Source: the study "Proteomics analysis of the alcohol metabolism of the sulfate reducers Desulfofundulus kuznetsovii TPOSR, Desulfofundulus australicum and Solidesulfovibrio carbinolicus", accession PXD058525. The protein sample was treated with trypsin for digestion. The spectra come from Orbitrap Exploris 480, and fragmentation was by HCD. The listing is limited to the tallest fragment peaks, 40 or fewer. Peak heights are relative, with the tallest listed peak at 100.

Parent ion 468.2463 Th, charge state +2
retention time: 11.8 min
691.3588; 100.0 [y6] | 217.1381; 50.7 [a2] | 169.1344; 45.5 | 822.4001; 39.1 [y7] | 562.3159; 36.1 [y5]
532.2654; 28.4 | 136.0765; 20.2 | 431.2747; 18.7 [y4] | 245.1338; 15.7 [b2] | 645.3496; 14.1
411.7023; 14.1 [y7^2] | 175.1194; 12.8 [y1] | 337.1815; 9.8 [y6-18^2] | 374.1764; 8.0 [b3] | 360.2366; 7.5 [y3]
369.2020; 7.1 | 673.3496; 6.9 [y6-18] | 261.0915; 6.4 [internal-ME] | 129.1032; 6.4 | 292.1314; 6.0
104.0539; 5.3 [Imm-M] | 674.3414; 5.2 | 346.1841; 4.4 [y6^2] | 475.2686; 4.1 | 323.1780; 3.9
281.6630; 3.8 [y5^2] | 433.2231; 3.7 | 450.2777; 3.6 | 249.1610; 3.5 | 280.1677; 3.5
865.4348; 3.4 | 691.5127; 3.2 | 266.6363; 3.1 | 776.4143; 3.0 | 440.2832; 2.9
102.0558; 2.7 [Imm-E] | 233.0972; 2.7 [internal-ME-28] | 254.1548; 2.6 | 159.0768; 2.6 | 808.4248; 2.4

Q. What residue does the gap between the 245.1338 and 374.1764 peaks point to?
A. Gap of 129.0426 observed, consistent with residue mass 129.0426 for glutamate (E).

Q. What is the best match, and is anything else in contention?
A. LMEMAGKR (0.99)

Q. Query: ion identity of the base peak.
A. Peak at m/z 691.3588, assigned y6: the last 6 residues (EMAGKR), charge 1+.

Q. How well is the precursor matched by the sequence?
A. Theory gives m/z 468.2437; the error is then +5.6 ppm.

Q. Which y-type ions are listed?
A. y1, y3, y4, y5, y6 and y7.

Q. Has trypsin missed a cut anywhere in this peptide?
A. Missed after K7; count 1.